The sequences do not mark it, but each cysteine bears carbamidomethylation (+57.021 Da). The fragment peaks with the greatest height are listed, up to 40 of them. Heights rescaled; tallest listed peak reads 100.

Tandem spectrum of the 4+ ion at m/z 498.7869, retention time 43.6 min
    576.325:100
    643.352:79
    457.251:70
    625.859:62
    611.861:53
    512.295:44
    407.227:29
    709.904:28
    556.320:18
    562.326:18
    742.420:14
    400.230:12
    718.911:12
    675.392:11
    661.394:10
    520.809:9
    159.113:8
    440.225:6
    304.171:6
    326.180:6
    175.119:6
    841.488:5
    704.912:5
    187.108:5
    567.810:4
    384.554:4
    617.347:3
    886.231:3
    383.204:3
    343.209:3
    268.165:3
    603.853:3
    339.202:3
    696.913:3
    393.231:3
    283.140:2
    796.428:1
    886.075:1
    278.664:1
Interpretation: GR(+14.02)GGR(+14.02)GPFPLQVVSVGGPAR 35%
Observed mass: 1991.118 Da
Annotation:
  175.119 y1 +R
  343.209 y3 +PA
  400.230 y4 +G
  457.251 y5 +G
  556.320 y6 +V
  278.664 y6²⁺
  643.352 y7 +S
  742.420 y8 +V
  841.488 y9 +V
  407.227 b8²⁺
  304.171 b9³⁺ +P
  576.325 b11²⁺ +LQ
  384.554 b11³⁺
  625.859 b12²⁺ +V
  675.392 b13²⁺ +V
  718.911 b14²⁺ +S
  326.180 y3-NH3
  383.204 y4-NH3
  440.225 y5-NH3
  796.428 b8-NH3
  567.810 b11-NH3²⁺
  617.347 b12-NH3²⁺
  709.904 b14-H2O²⁺
  159.113 int VS-CO
  187.108 int VS
  283.140 int GGPA
  339.202 int PLQ

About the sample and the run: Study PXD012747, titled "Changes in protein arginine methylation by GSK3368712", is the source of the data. This one is from Homo sapiens. Proteolytic enzyme: trypsin. Peptides were fragmented with HCD.